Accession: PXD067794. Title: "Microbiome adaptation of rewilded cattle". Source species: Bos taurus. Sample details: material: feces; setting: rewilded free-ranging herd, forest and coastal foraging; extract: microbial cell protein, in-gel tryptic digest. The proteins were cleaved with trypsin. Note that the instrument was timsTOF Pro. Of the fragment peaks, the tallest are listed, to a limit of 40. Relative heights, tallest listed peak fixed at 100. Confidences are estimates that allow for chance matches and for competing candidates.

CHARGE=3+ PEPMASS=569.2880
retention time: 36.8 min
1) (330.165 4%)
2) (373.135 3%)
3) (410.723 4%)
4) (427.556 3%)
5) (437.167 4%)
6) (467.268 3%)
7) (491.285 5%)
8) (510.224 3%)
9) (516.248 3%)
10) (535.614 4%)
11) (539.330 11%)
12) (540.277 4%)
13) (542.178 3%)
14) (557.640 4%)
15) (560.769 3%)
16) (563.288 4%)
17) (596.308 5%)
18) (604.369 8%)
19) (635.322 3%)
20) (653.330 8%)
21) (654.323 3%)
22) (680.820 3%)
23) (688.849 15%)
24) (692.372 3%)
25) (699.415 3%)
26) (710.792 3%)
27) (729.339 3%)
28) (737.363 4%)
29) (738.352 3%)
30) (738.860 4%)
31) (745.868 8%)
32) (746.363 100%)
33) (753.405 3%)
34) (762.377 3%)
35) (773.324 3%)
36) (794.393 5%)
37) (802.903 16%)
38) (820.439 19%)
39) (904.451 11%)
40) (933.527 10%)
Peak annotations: 491.285 (y(4)) | 604.369 (y(5)) | 820.439 (y(7)) | 410.723 (y(7)++) | 933.527 (y(8)) | 467.268 (y(8)++) | 596.308 (y(10)++) | 653.330 (y(11)++) | 688.849 (y(12)++) | 746.363 (y(13)++) | 802.903 (y(14)++) | 330.165 (b(3)) | 773.324 (b(7)) | 737.363 (y(13)-H2O++) | 794.393 (y(14)-NH3++) | 563.288 (p-H2O+++) | 373.135 (int. NQ[Deamidated]E)
Match: TLDANQ[Deamidated]EITDLESKK
Estimated probability: 90%
Also possible: TLDAN[Deamidated]QEITDLESKK (10%)
Mods: deamidation on Q6 | Elemental formula: C71H120N18O30 | Calculated mass: 1704.8418 Da | Explained intensity: 70% | Bonds covered: 9 of 14 | Source protein: Complement component 5 (C5, A0A0F6QMJ3) | Location: 394-408 | Taxon: Bos taurus | Neutral mass: 1704.842 Da | Stretches of unproven order: Q6-E7, T9-D10, E12-K15